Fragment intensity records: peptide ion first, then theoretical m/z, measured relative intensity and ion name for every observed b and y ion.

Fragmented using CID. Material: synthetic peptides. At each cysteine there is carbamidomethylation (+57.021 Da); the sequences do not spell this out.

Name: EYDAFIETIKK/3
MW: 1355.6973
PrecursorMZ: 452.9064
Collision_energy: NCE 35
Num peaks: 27
138.108 1 y2^2
147.113 1 y1
194.650 1 y3^2
245.173 1 y4^2
275.208 15 y2
293.113 1 b2
309.695 16 y5^2
366.237 69 y6^2
388.292 1 y3
408.140 1 b3
439.771 83 y7^2
475.289 31 y8^2
479.177 1 b4
489.340 1 y4
532.803 100 y9^2
605.803 1 b10^2
614.335 2 y10^2
618.382 1 y5
626.246 1 b5
731.466 1 y6
739.330 1 b6
868.372 1 b7
878.535 1 y7
949.572 1 y8
969.420 1 b8
1064.599 1 y9
1082.504 1 b9

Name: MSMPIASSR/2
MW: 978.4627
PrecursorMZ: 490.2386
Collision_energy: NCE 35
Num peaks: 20
175.119 1 y1
210.614 1 y4^2
219.080 7 b2
262.151 2 y2
267.156 1 y5^2
315.682 13 y6^2
349.183 5 y3
350.120 12 b3
381.202 37 y7^2
420.220 7 y4
424.718 1 y8^2
447.173 1 b4
533.304 3 y5
560.257 2 b5
630.357 100 y6
631.294 26 b6
718.326 2 b7
761.397 17 y7
805.358 1 b8
848.429 12 y8

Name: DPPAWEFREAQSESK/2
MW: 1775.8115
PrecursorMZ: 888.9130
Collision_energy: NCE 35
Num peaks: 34
310.140 4 b3
363.187 5 y3
381.177 6 b4
450.219 26 y4
500.238 1 b8^2
541.267 2 y9^2
564.759 2 b9^2
567.256 10 b5
578.278 14 y5
600.278 2 b10^2
649.315 25 y6
664.307 5 b11^2
696.299 17 b6
698.828 5 y11^2
707.823 4 b12^2
772.344 14 b13^2
778.358 13 y7
782.873 100 y13^2
815.860 20 b14^2
831.400 47 y14^2
843.367 11 b7
934.459 12 y8
999.468 5 b8
1081.527 54 y9
1128.511 9 b9
1199.548 10 b10
1210.570 23 y10
1327.607 20 b11
1396.649 9 y11
1414.639 5 b12
1467.686 16 y12
1543.681 36 b13
1564.739 8 y13
1630.713 7 b14

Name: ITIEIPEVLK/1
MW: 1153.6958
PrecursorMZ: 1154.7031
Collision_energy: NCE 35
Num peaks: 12
328.223 1 b3
359.265 5 y3
457.266 14 b4
570.350 8 b5
585.361 100 y5
698.445 17 y6
796.445 6 b7
827.487 8 y7
895.513 15 b8
940.571 12 y8
1008.598 13 b9
1041.619 4 y9